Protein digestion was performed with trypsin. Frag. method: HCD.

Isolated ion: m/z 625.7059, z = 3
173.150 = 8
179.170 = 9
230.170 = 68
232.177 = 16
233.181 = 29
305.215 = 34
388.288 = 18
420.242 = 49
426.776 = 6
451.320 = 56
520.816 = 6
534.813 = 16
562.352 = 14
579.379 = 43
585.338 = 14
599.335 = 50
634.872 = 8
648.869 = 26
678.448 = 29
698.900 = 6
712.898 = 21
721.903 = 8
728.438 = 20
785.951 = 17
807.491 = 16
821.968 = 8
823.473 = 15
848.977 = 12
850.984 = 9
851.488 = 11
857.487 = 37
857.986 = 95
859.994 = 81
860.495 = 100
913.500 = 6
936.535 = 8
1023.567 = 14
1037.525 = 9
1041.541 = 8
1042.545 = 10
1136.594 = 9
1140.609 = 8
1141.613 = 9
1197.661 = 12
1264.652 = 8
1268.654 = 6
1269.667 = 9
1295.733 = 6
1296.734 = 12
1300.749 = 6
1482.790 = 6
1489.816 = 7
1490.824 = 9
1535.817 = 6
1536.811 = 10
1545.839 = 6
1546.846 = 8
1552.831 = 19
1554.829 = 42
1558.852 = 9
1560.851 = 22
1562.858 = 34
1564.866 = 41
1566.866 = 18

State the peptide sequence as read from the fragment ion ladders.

Taking the precursor at m/z 625.7059 with its charge of 3+, we get a neutral mass of 1874.096 Da.

y ions, from the C-terminus, starting at water plus a proton (19.018):
y1 451.320: +432.302 = K(+304.21)
y2 579.379: +128.059 = Q
y3 678.448: +99.069 = V
y4 807.491: +129.043 = E
y5 936.535: +129.044 = E
y6 1023.567: +87.032 = S
Gap from the last y ion to MH+: 851.54 = maybe D + K(+304.21), after taking off the terminal +304.21; order not shown

b series from the N-terminal end, starting value H+ (1.007):
b1 420.242: +419.235 = D with the terminal +304.21
b(n) 1197.661: +777.419 = a stretch of undetermined residues
b(n) 1296.734: +99.073 = V
Step from the last b ion to MH+ less water: 560.36 = maybe K(+304.21) + Q; order not shown

Joining the ladders at b 420.242 and y 1023.567: 432.30 = K(+304.21)

Answer: the peptide is [TMTpro]-DK[TMTpro]SEEVQK[TMTpro], with calculated mass 1874.093 Da.

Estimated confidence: 99%
Assigned peaks:
- 305.22: tag ion
- 420.24: b1
- 426.78: b2++
- 451.32: y1
- 534.81: b4++
- 562.35: y2-NH3
- 579.38: y2
- 599.34: b5++
- 648.87: b6++
- 678.45: y3
- 712.90: b7++
- 728.44: y7++
- 807.49: y4
- 936.54: y5
- 1023.57: y6
- 1197.66: b5
- 1296.73: b6